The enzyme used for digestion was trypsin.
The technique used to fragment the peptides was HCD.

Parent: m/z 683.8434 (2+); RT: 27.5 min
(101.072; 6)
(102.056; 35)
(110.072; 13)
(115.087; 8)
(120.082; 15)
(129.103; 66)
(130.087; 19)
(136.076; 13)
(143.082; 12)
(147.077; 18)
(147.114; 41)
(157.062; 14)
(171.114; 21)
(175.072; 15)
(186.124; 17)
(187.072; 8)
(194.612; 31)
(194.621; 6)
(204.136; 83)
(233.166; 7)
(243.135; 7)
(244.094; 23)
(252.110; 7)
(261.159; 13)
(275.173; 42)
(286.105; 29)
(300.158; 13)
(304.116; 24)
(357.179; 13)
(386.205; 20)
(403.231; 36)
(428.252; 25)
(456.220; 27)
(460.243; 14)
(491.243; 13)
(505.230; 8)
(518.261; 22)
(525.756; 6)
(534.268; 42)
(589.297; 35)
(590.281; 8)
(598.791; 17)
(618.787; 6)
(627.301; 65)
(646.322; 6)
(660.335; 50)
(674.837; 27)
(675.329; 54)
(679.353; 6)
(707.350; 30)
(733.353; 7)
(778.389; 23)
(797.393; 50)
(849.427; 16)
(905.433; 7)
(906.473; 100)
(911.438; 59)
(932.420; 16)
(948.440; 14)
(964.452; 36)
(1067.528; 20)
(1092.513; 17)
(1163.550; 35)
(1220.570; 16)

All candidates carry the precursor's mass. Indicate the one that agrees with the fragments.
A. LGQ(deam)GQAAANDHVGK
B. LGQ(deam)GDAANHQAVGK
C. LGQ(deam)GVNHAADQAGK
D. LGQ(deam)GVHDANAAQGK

Option C, LGQ(deam)GVNHAADQAGK. Number of matched b and y ions: 11 for A, 11 for B, 24 for C and 15 for D.

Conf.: high, 99%
Peak identities:
- 101.07: imm. Q
- 110.07: imm. H
- 115.09: internal AA-CO
- 129.10: y1-H2O
- 130.09: y1-NH3
- 143.08: internal AA
- 147.11: y1
- 171.11: b2
- 186.12: y2-H2O
- 187.07: internal GQ(deam)
- 204.14: y2
- 244.09: internal DQ
- 252.11: internal NH
- 275.17: y3
- 300.16: b3
- 357.18: b4
- 386.21: y4-NH3
- 403.23: y4
- 456.22: y9++
- 518.26: y5
- 525.76: y11-NH3++
- 534.27: y11++
- 589.30: y6
- 590.28: y12-NH3++
- 598.79: y12++
- 618.79: y13-NH3++
- 627.30: y13++
- 660.34: y7
- 674.84: p-H2O++
- 675.33: p-NH3++
- 679.35: a7
- 707.35: b7
- 778.39: b8
- 797.39: y8
- 849.43: b9
- 911.44: y9
- 964.45: b10
- 1067.53: y11
- 1092.51: b11
- 1163.55: b12
- 1220.57: b13